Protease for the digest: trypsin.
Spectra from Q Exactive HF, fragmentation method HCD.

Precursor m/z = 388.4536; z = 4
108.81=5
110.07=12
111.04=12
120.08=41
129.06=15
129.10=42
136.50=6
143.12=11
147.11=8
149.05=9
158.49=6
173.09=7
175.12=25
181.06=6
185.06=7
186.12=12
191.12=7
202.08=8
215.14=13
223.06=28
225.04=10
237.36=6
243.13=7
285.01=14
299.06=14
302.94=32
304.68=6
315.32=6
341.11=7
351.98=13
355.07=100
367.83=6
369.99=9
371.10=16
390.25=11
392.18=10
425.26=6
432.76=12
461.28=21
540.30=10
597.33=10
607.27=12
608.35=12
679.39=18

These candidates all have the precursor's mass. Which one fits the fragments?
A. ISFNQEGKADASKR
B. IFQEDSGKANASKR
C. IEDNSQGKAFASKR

The answer is C, IEDNSQGKAFASKR. Matched b and y ions: 3 for A, 3 for B and 10 for C.

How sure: very strong
What each peak is: 120.08 [Imm-F], 175.12 [y1], 461.28 [y4], 679.39 [y6], 215.14 [a2], 608.35 [y5], 432.76 [y8^2], 390.25 [y3], 597.33 [y11^2], 540.30 [y10^2], 243.13 [b2], 304.68 [y5^2]